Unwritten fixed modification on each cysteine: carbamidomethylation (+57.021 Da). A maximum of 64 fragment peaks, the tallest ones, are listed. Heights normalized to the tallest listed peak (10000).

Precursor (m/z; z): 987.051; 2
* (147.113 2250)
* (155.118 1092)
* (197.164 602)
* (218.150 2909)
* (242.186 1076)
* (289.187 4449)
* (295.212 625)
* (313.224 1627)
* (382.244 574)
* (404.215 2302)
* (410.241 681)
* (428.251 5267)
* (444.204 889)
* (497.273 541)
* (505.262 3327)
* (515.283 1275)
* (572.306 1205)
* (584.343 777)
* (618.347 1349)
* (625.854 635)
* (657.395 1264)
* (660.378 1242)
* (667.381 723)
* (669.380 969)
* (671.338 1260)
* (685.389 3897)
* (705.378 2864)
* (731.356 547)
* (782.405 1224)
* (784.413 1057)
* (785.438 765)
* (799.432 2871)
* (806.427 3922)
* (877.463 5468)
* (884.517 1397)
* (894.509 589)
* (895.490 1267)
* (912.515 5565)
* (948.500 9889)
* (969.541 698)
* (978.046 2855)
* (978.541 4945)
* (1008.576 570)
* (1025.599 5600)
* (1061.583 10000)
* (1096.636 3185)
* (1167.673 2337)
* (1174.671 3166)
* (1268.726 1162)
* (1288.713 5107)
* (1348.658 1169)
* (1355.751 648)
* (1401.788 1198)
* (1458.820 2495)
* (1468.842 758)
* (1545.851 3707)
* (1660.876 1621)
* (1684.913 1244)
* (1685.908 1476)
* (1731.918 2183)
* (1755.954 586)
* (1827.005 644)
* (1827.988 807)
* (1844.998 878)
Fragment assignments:
147.113 → y_1 +K
218.150 → y_2 +A
289.187 → y_3 +A
404.215 → y_4 +D
505.262 → y_5 +T
618.347 → y_6 +L
705.378 → y_7 +S
806.427 → y_8 +T
877.463 → y_9 +A
948.500 → y_10 +A
1061.583 → y_11 +I
1174.671 → y_12 +I
1288.713 → y_13 +N
1401.788 → y_14 +L
1458.820 → y_15 +G
1545.851 → y_16 +S
1660.876 → y_17 +D
1731.918 → y_18 +A
1844.998 → y_19 +L
242.186 → b_2 +KL
313.224 → b_3 +A
428.251 → b_4 +D
515.283 → b_5 +S
572.306 → b_6 +G
685.389 → b_7 +L
799.432 → b_8 +N
912.515 → b_9 +I
1025.599 → b_10 +I
1096.636 → b_11 +A
1167.673 → b_12 +A
584.343 → b_12^2
1268.726 → b_13 +T
1355.751 → b_14 +S
1468.842 → b_15 +L
1684.913 → b_17 +TD
1755.954 → b_18 +A
295.212 → b_3-H2O
410.241 → b_4-H2O
497.273 → b_5-H2O
667.381 → b_7-H2O
782.405 → b_8-NH3
894.509 → b_9-H2O
895.490 → b_9-NH3
1008.576 → b_10-NH3
625.854 → b_13-H2O^2
669.380 → b_14-H2O^2
657.395 → a_7
884.517 → a_9
978.046 → prec-H2O^2
978.541 → prec-NH3^2
1685.908 → b_17 13C
ID: KLADSGLNIIAATSLTDAAK
Assignment confidence: high
Could also be: none
Formula: C85H149N23O30
Theoretical neutral mass: 1972.0841 Da
Backbone bonds with an ion: 19 of 19
Source protein: Succinate--CoA ligase [ADP-forming] subunit beta (sucC, Q7N6V5)
Taxon: Photorhabdus laumondii
Observed mass: 1972.087 Da
Order taken from the database: none

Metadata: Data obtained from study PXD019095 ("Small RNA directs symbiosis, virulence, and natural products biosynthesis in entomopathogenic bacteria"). Organism of origin: Photorhabdus laumondii. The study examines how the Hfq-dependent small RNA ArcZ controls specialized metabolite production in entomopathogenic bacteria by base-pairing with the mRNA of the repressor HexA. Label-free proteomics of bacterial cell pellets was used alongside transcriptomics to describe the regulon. Digestion was done with trypsin. Acquired on Q Exactive.